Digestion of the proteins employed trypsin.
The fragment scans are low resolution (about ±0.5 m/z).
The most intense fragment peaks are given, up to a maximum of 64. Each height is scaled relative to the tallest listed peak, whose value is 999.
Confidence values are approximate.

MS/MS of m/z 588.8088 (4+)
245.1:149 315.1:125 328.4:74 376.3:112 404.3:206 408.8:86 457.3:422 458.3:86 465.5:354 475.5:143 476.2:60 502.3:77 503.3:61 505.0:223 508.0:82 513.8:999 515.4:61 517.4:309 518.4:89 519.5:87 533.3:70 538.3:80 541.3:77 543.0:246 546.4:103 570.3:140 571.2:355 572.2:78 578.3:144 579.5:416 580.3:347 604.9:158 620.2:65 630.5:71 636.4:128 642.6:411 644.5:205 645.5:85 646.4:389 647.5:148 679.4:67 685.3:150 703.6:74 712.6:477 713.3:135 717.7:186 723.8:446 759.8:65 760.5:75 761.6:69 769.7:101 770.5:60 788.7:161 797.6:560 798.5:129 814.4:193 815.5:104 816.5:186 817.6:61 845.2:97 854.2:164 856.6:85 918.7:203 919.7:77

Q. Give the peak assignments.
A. 404.3 [y3 +TKR]; 517.4 [y4 +I]; 646.4 [y5 +E]; 816.5 [y7 +GI]; 408.8 [y7^2]; 465.5 [y8^2 +I]; 644.5 [y11^2 +DQD]; 513.8 [y13^3 +NH]; 571.2 [y15^3 +GD]; 723.8 [y19^3]; 541.3 [b5]; 814.4 [b8 +TGD]; 533.3 [b10^2 +NH]; 712.6 [b13^2 +DQD]; 797.6 [b15^2 +IG]; 854.2 [b16^2 +I]; 918.7 [b17^2 +E]; 845.2 [b16-H2O^2]; 642.6 [y17^3 or b6]; 518.4 [y4 isotope]; 647.5 [y5 isotope]; 815.5 [b8 isotope]; 817.6 [y7 isotope]

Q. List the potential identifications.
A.
* ALDKLTGDNHDQDIGIEITKR 99%

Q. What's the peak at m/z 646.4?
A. The m/z 646.4 peak is y5, meaning the last 5 residues (EITKR), charge 1+.